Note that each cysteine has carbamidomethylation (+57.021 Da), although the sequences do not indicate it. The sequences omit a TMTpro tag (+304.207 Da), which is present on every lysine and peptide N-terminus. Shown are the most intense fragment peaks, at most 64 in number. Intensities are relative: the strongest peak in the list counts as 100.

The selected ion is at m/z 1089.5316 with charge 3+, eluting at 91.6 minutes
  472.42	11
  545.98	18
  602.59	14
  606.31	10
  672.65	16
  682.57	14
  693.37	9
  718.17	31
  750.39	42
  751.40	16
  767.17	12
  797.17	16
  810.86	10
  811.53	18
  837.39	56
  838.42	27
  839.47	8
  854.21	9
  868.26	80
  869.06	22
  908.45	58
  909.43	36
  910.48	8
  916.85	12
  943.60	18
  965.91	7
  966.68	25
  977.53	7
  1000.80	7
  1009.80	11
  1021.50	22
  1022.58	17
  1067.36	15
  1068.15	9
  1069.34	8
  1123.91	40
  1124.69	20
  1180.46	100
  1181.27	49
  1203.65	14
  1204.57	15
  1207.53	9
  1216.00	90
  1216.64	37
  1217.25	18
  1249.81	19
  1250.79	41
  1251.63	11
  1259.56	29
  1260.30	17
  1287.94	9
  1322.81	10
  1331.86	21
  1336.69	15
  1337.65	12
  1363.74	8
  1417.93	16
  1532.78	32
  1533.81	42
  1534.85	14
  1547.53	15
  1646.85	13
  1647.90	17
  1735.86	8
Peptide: GHESEVFICAWNPVSDLLASGSGDSTAR, confident, 99%
Elemental formula: C134[13C]7H217N37[15N]2O48S; Theoretical neutral mass: 3265.5634 Da; Share of listed intensity explained: 63%; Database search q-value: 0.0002; Residues whose order the peaks leave open: G1-V6, A10-W11, P13-V14, G23-R28
Ions assigned:
472.42	b6^2
545.98	b7^2
602.59	b8^2
606.31	y6
682.57	b9^2
693.37	y7
718.17	b10^2 or y15^2
750.39	y8
751.40	y8 iso1
767.17	y16^2
810.86	b11^2
837.39	y9
838.42	y9 iso1
868.26	b12^2
908.45	y10
909.43	y10 iso1
916.85	y18^2 or b13^2
943.60	b6 or y19-18^2
965.91	b14^2
1000.80	b15-18^2
1009.80	b15^2
1021.50	y11
1022.58	y11 iso1
1067.36	b16^2
1123.91	b17^2
1180.46	b18^2
1203.65	b8
1216.00	b19^2
1259.56	b20^2
1287.94	b21^2
1336.69	y14
1337.65	y14 iso1
1363.74	b9
1532.78	y16
1646.85	y17

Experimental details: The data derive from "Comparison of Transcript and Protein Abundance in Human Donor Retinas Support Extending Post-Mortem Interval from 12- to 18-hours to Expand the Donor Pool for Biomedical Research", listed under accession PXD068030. The material is from Homo sapiens. Sample conditions: material: retina (macular punch inferior to fovea); mixed in multiplex: post-mortem interval 12 h and 18 h, 7 donors; fraction: high pH fraction 29% acetonitrile. Proteolysis was carried out with trypsin. Acquired on Orbitrap Eclipse with CID. Low-resolution MS/MS; allow 0.5 m/z on fragment masses.